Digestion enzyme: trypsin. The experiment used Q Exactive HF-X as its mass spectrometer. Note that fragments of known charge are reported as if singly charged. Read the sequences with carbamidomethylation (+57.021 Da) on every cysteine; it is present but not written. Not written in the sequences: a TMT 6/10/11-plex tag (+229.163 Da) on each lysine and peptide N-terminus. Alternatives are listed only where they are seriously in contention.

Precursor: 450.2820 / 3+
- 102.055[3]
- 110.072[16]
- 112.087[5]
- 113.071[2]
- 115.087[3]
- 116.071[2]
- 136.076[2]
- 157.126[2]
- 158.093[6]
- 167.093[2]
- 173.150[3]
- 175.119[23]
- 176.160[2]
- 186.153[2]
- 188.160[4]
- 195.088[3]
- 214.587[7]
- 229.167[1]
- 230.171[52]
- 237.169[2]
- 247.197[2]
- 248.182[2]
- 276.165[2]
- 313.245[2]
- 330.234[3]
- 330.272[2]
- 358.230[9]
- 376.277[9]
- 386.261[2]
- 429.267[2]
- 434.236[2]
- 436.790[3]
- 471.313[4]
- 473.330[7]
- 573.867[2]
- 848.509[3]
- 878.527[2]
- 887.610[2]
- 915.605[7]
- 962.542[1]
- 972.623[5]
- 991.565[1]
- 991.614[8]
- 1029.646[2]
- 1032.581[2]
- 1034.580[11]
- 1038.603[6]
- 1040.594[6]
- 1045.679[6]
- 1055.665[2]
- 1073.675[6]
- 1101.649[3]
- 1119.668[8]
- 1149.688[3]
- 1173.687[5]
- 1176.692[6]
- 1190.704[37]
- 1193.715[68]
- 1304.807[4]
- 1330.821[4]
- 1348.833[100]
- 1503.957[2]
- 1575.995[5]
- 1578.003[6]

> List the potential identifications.
1. QLSKGTTR [confident, 99%]

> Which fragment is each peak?
175.119 (y(1) +R), 276.165 (y(2) +T), 434.236 (y(4) +GT), 878.527 (y(6) +SK), 991.614 (y(7) +L), 358.230 (b(1) +Q), 471.313 (b(2) +L), 915.605 (b(4) +SK), 972.623 (b(5) +G), 1073.675 (b(6) +T), 158.093 (y(1)-NH3), 1055.665 (b(6)-H2O), 330.234 (a(1)), 887.610 (a(4)), 1045.679 (a(6)), 1348.833 (precursor), 112.087 (imm R-NH3), 230.171 (tag ion)

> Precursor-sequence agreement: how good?
Taking 450.2819 as the calculated m/z, the error equals +0.1 ppm.

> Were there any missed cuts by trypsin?
The number of missed sites is 1: after K4.